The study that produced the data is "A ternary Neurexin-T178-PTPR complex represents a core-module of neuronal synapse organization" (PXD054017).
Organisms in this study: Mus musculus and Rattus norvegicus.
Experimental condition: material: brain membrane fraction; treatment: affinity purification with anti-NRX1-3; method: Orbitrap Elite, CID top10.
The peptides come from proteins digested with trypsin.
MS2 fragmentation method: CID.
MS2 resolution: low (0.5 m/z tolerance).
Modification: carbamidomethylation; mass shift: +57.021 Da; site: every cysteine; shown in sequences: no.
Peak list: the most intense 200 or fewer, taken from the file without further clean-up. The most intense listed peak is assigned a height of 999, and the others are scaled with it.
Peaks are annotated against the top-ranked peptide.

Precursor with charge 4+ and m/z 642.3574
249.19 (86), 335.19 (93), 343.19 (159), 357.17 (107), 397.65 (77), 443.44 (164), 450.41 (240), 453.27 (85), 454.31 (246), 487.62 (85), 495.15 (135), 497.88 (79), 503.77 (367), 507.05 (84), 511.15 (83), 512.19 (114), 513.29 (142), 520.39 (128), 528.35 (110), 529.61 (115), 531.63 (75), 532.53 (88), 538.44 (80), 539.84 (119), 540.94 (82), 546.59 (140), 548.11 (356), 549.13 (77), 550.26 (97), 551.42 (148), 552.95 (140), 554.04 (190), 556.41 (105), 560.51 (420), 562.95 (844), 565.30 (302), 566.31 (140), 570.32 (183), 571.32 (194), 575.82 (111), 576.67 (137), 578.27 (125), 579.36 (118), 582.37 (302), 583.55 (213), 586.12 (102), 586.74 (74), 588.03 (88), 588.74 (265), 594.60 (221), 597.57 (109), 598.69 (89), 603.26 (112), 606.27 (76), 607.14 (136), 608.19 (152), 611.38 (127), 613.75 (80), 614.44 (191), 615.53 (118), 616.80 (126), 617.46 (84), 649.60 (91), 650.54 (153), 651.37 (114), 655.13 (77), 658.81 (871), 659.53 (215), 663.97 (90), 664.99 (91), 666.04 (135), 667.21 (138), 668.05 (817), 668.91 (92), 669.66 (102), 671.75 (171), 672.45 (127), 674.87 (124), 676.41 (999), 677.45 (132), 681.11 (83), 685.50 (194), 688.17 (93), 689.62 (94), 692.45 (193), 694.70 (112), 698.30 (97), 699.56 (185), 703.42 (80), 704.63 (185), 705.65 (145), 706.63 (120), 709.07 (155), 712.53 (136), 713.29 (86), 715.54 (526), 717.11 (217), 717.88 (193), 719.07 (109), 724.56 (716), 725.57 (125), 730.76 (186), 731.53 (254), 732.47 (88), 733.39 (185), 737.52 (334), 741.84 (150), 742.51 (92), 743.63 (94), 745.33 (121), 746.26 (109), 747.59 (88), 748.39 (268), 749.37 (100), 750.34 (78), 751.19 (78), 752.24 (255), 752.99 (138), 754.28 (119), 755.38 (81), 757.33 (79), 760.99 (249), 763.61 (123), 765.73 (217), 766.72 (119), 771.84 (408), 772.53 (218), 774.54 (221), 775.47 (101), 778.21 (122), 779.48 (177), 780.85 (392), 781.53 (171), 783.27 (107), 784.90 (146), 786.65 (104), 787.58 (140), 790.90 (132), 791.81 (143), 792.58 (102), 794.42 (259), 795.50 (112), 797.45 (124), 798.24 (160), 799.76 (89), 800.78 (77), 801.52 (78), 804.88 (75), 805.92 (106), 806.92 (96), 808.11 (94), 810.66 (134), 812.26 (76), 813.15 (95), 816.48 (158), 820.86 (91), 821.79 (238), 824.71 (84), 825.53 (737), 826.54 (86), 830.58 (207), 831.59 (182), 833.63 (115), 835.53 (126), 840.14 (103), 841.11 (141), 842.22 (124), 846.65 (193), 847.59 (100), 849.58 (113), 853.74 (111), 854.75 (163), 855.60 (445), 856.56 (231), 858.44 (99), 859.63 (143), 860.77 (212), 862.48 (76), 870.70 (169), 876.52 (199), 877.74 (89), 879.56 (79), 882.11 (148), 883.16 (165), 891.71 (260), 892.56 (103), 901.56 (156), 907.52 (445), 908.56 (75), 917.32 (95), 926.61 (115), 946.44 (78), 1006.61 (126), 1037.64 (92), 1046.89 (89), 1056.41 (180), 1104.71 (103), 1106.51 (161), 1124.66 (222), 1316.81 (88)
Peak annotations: 335.19 [y3+]; 692.45 [y6+]; 855.60 [y7+]; 1124.66 [y10+]; 562.95 [y10++]; 668.05 [y12++]; 724.56 [y13++]; 780.85 [y14++]; 830.58 [y15++]; 357.17 [b3+]; 454.31 [b4+]; 582.37 [b5+]; 794.42 [b7+]; 397.65 [b7++]; 907.52 [b8+]; 1006.61 [b9+]; 503.77 [b9++]; 560.51 [b10++]; 565.30 [b5-NH3+]; 879.56 [a8+]; 566.31 [b5-NH3+ M+1]; 795.50 [b7+ M+1]
Match: DLKPQPDIVLLPLPTAYELDSTK
Estimated confidence: confident, 99%
Mods: none; Chemical formula: C118H192N26O37; Error: +2.5 ppm; Intensity explained: 21%; Bond coverage: 12 of 22; Precursor neutral mass: 2565.400 Da; Stretches of unproven order: D1-K3, P6-D7, P12-L13, P14-A16, E18-D20, S21-K23